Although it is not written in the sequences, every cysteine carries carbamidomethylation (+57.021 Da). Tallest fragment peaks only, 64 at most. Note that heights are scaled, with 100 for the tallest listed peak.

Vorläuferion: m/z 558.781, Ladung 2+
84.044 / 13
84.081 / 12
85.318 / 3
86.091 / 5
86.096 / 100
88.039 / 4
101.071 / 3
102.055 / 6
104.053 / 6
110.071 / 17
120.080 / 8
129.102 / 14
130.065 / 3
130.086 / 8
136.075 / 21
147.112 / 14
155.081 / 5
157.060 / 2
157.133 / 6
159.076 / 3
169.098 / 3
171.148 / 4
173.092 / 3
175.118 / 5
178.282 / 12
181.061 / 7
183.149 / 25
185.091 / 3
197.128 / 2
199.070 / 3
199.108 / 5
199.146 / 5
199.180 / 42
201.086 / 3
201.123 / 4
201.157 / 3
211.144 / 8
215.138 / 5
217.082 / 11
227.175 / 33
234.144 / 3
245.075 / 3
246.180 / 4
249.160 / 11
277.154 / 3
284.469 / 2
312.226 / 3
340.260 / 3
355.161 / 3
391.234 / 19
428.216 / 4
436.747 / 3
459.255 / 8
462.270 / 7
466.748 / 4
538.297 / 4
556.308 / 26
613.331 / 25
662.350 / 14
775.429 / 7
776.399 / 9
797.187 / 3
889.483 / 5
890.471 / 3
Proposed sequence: DEPIAEAPFK (confidence 99%)
Modified residues: none | Formula: C51H77N11O17 | Calculated mass: 1115.5499 Da | Intensity explained: 40% | Cleavages seen: 6 of 9 | Species: Homo sapiens | Observed mass: 1115.547 Da | Specificity: one end was not made by the enzyme | Order not fixed by the main ion series: D1-E2, A5-E6, P8-F9
Peak identities: y1+ = 147.112, y3+ = 391.234, y4+ = 462.270, y6+ = 662.350, y7+ = 775.429, y8++ = 436.747, b2+ = 245.075, y1-H2O+ = 129.102, y1-NH3+ = 130.086, y2-NH3+ = 277.154, a1+ = 88.039, a2+ = 217.082, imm. E-H2O = 84.044, imm. K-NH3 = 84.081, imm. L/I = 86.096, imm. E = 102.055, imm. F = 120.080

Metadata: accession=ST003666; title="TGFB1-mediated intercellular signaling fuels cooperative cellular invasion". The sample is from Homo sapiens. Conditioned media from leader and follower cultures; label-free LC-MS/MS proteomics on Orbitrap Fusion Lumos, searched against human UniProtKB/Swiss-Prot. Sample details: material: conditioned medium; strain: follower subpopulation. For digestion, trypsin was used. Note that the data were acquired on Thermo Orbitrap Fusion Lumos Tribrid with HCD fragmentation.